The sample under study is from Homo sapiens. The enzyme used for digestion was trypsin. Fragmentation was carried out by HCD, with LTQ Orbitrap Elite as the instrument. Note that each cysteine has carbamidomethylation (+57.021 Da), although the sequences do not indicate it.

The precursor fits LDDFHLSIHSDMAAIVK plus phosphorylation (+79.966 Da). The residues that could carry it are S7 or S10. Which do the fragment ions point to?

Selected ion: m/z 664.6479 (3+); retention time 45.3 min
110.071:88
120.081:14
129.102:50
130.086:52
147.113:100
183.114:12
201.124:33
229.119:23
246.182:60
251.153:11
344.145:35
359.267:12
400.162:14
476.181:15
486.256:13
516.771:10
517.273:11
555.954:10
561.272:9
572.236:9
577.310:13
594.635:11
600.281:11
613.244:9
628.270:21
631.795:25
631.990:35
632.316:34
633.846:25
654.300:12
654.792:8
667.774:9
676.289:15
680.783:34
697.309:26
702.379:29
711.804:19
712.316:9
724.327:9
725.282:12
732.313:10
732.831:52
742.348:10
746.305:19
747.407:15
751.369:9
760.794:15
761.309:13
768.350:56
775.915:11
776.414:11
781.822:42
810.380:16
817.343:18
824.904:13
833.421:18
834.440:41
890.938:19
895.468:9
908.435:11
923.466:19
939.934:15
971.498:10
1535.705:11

The site is S7, and the peptide is written LDDFHLS[Phospho]IHSDMAAIVK. Looking at y9(2+) at 486.256, y8 at 834.440 and y9 at 971.498, the match is with S7, not with S10.

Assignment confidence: very strong
Annotated peaks: 110.071 Imm-H | 120.081 Imm-F | 129.102 y1-H2O | 130.086 y1-NH3 | 147.113 y1 | 201.124 a2 | 229.119 b2 | 246.182 y2 | 251.153 internal-HL | 344.145 b3 | 359.267 y3 | 400.162 internal-DFH | 486.256 y9(2+) | 577.310 y11-H3PO4(2+) | 600.281 a5 | 628.270 b5 | 631.795 b11-H3PO4(2+) | 631.990 prec-H3PO4(3+) | 633.846 y12-H3PO4(2+) | 680.783 b11(2+) | 697.309 b12-H3PO4(2+) | 702.379 y13-H3PO4(2+) | 732.831 b13-H3PO4(2+) | 746.305 b12(2+) | 747.407 y7 | 751.369 y13(2+) | 768.350 b14-H3PO4(2+) | 775.915 y14-H3PO4(2+) | 776.414 y14-H3PO4(2+) isotope | 781.822 b13(2+) | 810.380 b7-H3PO4 | 817.343 b14(2+) | 824.904 y14(2+) | 833.421 y15-H3PO4(2+) | 834.440 y8 | 890.938 y16-H3PO4(2+) | 923.466 b8-H3PO4 | 939.934 y16(2+) | 971.498 y9 | 1535.705 b14-H3PO4